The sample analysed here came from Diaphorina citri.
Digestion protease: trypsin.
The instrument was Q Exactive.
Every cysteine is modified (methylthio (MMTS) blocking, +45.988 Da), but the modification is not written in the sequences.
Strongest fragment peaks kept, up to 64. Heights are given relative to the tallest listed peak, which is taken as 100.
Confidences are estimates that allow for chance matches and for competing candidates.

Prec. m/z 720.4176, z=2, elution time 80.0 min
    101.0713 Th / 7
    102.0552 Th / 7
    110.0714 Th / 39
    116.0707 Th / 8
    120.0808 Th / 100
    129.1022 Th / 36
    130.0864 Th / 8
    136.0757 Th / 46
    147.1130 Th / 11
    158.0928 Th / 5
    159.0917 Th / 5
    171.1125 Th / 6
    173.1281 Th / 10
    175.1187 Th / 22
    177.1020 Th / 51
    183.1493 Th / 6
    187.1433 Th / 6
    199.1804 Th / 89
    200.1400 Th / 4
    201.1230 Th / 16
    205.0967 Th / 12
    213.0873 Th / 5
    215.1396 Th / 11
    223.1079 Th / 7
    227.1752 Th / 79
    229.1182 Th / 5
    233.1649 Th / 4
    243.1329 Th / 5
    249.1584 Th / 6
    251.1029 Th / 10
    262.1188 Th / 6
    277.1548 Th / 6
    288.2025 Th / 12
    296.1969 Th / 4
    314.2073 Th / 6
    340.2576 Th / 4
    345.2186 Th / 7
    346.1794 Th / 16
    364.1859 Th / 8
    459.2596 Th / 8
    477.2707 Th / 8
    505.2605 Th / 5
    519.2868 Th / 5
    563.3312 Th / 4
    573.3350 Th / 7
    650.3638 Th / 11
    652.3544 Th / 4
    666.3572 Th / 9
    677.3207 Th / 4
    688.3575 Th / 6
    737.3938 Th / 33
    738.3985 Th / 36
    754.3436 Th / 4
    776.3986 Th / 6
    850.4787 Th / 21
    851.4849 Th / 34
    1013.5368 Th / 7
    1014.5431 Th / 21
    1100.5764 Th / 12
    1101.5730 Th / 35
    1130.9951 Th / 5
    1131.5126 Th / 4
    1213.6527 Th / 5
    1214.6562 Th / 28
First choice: ILLSYLSSAFGIR (very high)
Calculated monoisotopic mass: 1438.8184 Da; Precursor mass error: +1.6 ppm; Explained intensity: 60%; Protein: Large ribosomal subunit protein eL6 (LOC103511780, A0A3Q0IY46); Organism: Diaphorina citri; Residues whose order the peaks leave open: A9-F10
Annotated peaks:
    101.0713 Th / 7 [?]
    102.0552 Th / 7 [?]
    110.0714 Th / 39 [?]
    116.0707 Th / 8 [?]
    120.0808 Th / 100 [immonium F]
    129.1022 Th / 36 [?]
    130.0864 Th / 8 [?]
    136.0757 Th / 46 [immonium Y]
    147.1130 Th / 11 [?]
    158.0928 Th / 5 [y1-NH3]
    159.0917 Th / 5 [?]
    171.1125 Th / 6 [int. GI]
    173.1281 Th / 10 [int. LS-CO]
    175.1187 Th / 22 [y1]
    177.1020 Th / 51 [int. FG-CO]
    183.1493 Th / 6 [?]
    187.1433 Th / 6 [?]
    199.1804 Th / 89 [a2]
    200.1400 Th / 4 [?]
    201.1230 Th / 16 [int. LS]
    205.0967 Th / 12 [int. FG]
    213.0873 Th / 5 [?]
    215.1396 Th / 11 [?]
    223.1079 Th / 7 [int. SY-CO]
    227.1752 Th / 79 [b2]
    229.1182 Th / 5 [?]
    233.1649 Th / 4 [?]
    243.1329 Th / 5 [?]
    249.1584 Th / 6 [int. YL-CO]
    251.1029 Th / 10 [int. SY]
    262.1188 Th / 6 [?]
    277.1548 Th / 6 [int. YL]
    288.2025 Th / 12 [y2]
    296.1969 Th / 4 [int. LLS-H2O]
    314.2073 Th / 6 [int. LLS]
    340.2576 Th / 4 [b3]
    345.2186 Th / 7 [y3]
    346.1794 Th / 16 [?]
    364.1859 Th / 8 [int. LSY]
    459.2596 Th / 8 [?]
    477.2707 Th / 8 [int. LLSY]
    505.2605 Th / 5 [?]
    519.2868 Th / 5 [?]
    563.3312 Th / 4 [y5]
    573.3350 Th / 7 [?]
    650.3638 Th / 11 [y6]
    652.3544 Th / 4 [?]
    666.3572 Th / 9 [?]
    677.3207 Th / 4 [?]
    688.3575 Th / 6 [?]
    737.3938 Th / 33 [y7]
    738.3985 Th / 36 [?]
    754.3436 Th / 4 [?]
    776.3986 Th / 6 [?]
    850.4787 Th / 21 [y8]
    851.4849 Th / 34 [?]
    1013.5368 Th / 7 [y9]
    1014.5431 Th / 21 [?]
    1100.5764 Th / 12 [y10]
    1101.5730 Th / 35 [?]
    1130.9951 Th / 5 [?]
    1131.5126 Th / 4 [?]
    1213.6527 Th / 5 [y11]
    1214.6562 Th / 28 [?]